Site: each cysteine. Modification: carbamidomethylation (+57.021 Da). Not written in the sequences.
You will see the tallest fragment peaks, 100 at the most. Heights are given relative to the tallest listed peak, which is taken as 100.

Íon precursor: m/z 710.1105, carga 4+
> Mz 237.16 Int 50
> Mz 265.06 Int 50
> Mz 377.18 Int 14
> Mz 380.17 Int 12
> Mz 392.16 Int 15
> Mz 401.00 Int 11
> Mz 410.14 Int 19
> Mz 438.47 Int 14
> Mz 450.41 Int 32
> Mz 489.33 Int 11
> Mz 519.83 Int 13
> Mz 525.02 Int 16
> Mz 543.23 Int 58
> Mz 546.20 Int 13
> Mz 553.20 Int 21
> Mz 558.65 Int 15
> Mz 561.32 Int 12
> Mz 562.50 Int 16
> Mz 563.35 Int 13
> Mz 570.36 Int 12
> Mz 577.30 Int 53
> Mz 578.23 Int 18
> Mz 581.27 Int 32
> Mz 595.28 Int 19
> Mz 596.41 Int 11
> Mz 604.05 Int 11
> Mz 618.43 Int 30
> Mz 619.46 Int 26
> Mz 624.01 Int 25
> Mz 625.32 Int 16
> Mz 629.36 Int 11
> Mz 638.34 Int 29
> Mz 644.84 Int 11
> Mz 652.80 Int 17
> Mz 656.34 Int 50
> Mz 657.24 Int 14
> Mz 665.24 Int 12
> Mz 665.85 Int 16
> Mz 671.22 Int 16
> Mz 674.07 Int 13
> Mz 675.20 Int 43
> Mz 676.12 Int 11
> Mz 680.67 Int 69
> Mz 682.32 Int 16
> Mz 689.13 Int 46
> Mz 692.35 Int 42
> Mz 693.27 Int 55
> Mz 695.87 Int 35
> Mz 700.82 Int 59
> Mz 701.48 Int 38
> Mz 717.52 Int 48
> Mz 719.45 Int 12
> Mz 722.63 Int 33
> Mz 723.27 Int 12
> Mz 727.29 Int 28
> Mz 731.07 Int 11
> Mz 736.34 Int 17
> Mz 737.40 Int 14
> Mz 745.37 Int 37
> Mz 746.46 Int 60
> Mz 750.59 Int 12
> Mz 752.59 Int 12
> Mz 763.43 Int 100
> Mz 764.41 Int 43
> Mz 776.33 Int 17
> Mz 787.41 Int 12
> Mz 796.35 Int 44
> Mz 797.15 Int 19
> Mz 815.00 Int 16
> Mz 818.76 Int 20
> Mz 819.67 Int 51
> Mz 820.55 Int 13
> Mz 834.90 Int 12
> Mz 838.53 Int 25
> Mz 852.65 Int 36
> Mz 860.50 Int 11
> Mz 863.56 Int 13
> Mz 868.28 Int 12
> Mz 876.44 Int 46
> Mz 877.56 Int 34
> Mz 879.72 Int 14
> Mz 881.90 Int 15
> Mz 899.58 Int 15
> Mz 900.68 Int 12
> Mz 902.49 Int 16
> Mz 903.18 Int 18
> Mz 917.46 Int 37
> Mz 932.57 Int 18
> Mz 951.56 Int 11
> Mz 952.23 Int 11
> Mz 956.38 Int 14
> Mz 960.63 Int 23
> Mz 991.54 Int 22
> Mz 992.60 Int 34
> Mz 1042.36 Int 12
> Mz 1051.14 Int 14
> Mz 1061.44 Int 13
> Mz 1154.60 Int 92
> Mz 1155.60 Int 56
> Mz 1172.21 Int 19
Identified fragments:
692.35 → y5
796.35 → y15(2+)
377.18 → b3 +RGY
618.43 → b5 +QL
717.52 → b6 +V
624.01 → b11(2+)
731.07 → b13(2+) +TL
838.53 → b15(2+) +NT
899.58 → b8-H2O
917.46 → b8 or y17(2+)
Peptide: RGYQLVTVSELTLNTGGVQ[Deamidated]AGHGYCR
Probability: 40%
Competing matches: RGYQLVTVSELTLNTGGVQAGHGYCR at M+1 (prob. 35%); RGYQLVTVSELTLN[Deamidated]TGGVQAGHGYCR (prob. 10%)
Measured neutral mass: 2836.413 Da

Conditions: The sample derives from Cutibacterium granulosum DSM 20700. Digested with trypsin. Measured on Orbitrap Fusion Lumos (CID). Fragments were measured at unit resolution, so match them within 0.5 m/z.